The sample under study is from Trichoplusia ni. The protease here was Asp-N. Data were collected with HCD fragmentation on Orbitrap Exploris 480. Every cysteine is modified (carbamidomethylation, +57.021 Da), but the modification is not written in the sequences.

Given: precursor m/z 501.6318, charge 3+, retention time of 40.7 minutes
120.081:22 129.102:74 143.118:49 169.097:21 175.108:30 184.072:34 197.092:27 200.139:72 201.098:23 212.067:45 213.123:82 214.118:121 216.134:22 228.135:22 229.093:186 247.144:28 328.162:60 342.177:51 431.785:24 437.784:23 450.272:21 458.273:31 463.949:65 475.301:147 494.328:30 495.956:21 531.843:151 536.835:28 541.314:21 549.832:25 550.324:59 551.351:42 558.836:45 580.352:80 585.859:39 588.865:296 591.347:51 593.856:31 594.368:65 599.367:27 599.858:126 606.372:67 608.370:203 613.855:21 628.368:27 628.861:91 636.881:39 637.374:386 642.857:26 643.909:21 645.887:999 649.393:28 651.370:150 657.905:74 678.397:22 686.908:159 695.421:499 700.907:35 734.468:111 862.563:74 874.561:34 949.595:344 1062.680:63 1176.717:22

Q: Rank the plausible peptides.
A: [Acetyl]-AVNNISKKRKFVG (prob. 0.99)

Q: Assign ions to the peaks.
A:
mz,ion
645.887,y11^2+
695.421,y12^2+
637.374,y11-NH3^2+
949.595,y8
588.865,y10^2+
229.093,int(NN)
686.908,y12-NH3^2+
531.843,y9^2+
475.301,y8^2+
214.118,int(VN)
734.468,y6
213.123,b2
580.352,y10-NH3^2+
862.563,y7
200.139,int(NI-CO)
606.372,y5
463.949,y12^3+
1062.680,y9
328.162,int(VNN)
342.177,int(NNI)
636.881,y11-H2O^2+
175.108,y2
247.144,int(FV)
431.785,y7^2+
201.098,int(NN-CO)
120.081,imm F
216.134,int(SK)
1176.717,y10
228.135,int(NI)
495.956,precursor-NH3^3+
450.272,y4